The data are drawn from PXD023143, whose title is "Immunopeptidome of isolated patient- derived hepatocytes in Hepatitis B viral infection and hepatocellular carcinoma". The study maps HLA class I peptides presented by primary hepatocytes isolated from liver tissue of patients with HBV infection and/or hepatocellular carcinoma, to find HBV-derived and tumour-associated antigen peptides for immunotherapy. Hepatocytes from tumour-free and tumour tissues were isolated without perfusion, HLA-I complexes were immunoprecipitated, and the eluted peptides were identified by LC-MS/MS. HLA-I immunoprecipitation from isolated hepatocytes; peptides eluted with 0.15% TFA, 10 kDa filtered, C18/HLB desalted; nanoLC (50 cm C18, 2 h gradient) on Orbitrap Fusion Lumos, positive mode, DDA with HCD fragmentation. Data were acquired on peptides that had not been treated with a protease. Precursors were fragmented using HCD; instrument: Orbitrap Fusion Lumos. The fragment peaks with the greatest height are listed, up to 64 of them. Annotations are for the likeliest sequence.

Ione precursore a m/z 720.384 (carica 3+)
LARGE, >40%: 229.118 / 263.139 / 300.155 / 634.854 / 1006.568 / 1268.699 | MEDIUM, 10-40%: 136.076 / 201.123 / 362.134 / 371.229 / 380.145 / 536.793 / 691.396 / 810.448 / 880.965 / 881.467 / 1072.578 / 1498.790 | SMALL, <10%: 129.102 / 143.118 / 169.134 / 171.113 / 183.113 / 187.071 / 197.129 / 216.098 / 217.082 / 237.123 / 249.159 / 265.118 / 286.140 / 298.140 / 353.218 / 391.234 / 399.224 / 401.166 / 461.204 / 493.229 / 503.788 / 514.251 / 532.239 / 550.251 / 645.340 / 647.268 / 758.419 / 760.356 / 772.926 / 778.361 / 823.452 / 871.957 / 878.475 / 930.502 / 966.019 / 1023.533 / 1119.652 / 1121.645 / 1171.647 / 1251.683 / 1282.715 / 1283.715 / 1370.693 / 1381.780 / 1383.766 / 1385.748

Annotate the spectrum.
y11 1268.699
y2 263.139
b3 300.155
b2 229.118
y11 2+ 634.854
y9 1072.578
int DTY-H2O 362.134
y15 2+ 13C 881.467
int DTY 380.145
y15 2+ 880.965
y9 2+ 536.793
y12 2+ 691.396
a4 371.229
imm. Y 136.076
a2 201.123
int PV-CO 169.134
int AV-CO 143.118
y14 2+ 823.452
int TY 265.118
int DTYI 493.229
int DAV 286.140
int PV 197.129
y3 391.234
b4 399.224
y12 1381.780
y13 2+ 772.926
int DT 217.082
y16 2+ 930.502
y17 2+ 966.019
y10 1171.647
int DA 187.071
int TY-CO 237.123
int AV 171.113
int DAVD 401.166
y18 2+ 1023.533
y15-H2O 2+ 871.957
b5 514.251
b7 778.361
b7-H2O 760.356
y11-NH3 1251.683

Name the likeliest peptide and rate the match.
LDAVDTYIPVPARDLEKPF
Match confidence: 99%
Also possible: nothing close